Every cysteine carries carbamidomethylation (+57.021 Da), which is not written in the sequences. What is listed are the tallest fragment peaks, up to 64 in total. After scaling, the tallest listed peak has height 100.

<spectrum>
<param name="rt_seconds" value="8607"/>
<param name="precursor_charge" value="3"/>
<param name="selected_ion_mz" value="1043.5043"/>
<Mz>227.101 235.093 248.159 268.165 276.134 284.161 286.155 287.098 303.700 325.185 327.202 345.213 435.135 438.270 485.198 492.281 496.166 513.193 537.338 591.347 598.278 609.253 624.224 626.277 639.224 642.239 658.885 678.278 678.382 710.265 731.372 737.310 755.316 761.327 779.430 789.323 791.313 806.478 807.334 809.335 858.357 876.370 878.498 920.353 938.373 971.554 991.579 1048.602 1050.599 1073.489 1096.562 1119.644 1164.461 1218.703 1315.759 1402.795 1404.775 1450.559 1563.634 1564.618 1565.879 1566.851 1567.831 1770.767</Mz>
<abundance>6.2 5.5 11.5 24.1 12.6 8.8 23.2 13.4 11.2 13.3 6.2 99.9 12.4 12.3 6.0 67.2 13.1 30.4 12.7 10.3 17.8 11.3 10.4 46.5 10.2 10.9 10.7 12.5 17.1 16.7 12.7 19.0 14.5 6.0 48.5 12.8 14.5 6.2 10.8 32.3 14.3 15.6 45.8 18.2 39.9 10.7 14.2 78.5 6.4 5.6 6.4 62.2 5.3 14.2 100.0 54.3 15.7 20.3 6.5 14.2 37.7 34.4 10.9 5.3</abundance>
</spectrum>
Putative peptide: MMGDGFAVEPEN(deam)GNIYSPVAGLVTSVFPTK, 80% / MMGDGFAVEPENGN(deam)IYSPVAGLVTSVFPTK, 15%
Precursor neutral mass: 3127.491 Da
Ions assigned for the leading candidate: [(227.101, "internal EP"), (235.093, "a2"), (248.159, "y2"), (268.165, "internal PVA"), (276.134, "internal GFA"), (284.161, "internal SPV"), (287.098, "internal N(deam)GN"), (325.185, "internal PVAG"), (327.202, "y3-H2O"), (345.213, "y3"), (435.135, "b4"), (438.270, "internal PVAGL"), (492.281, "y4"), (513.193, "internal PEN(deam)GN"), (537.338, "internal PVAGLV"), (591.347, "y5"), (626.277, "internal PEN(deam)GNI"), (639.224, "b6"), (678.382, "y6"), (710.265, "b7"), (779.430, "y7"), (791.313, "b8-H2O"), (809.335, "b8"), (878.498, "y8"), (920.353, "b9-H2O"), (938.373, "b9"), (991.579, "y9"), (1048.602, "y10"), (1119.644, "y11"), (1164.461, "b11"), (1218.703, "y12"), (1315.759, "y13"), (1402.795, "y14"), (1450.559, "b14"), (1563.634, "b15")]

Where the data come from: The analysed material came from Streptococcus mutans serotype C. Sample details: material: cytoplasmic membrane; medium: Terleckyj defined medium; genotype: srtA deletion. Digestion was done with trypsin. MS instrument: Q Exactive HF.